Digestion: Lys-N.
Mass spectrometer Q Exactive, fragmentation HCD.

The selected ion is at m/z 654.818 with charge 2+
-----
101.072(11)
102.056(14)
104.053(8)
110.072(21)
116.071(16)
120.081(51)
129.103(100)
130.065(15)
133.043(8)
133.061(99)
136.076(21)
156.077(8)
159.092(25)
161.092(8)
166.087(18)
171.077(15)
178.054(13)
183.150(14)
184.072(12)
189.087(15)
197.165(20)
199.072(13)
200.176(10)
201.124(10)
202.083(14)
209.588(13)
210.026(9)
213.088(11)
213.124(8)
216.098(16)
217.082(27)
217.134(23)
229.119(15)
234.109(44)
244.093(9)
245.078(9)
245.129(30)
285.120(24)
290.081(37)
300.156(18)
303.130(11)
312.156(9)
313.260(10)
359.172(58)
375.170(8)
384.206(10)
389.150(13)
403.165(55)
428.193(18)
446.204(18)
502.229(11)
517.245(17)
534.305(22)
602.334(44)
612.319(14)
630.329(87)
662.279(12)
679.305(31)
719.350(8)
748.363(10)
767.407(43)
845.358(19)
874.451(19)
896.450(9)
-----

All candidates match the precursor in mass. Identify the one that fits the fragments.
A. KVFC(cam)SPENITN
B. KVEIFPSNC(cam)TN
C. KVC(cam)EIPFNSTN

(C)

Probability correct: 0.99
Matched peaks: 102.06 [imm(E)], 120.08 [imm(F)], 133.04 [imm(C(cam))], 133.06 [y(1)], 200.18 [a(2)], 216.10 [y(2)-H2O], 217.08 [y(2)-NH3], 234.11 [y(2)], 303.13 [y(3)-H2O], 359.17 [PFN internal], 389.15 [VC(cam)E internal], 403.17 [C(cam)EI internal], 446.20 [PFNS internal], 517.25 [b(4)], 602.33 [a(5)], 612.32 [b(5)-H2O], 630.33 [b(5)], 662.28 [y(6)-NH3], 679.31 [y(6)], 874.45 [b(7)]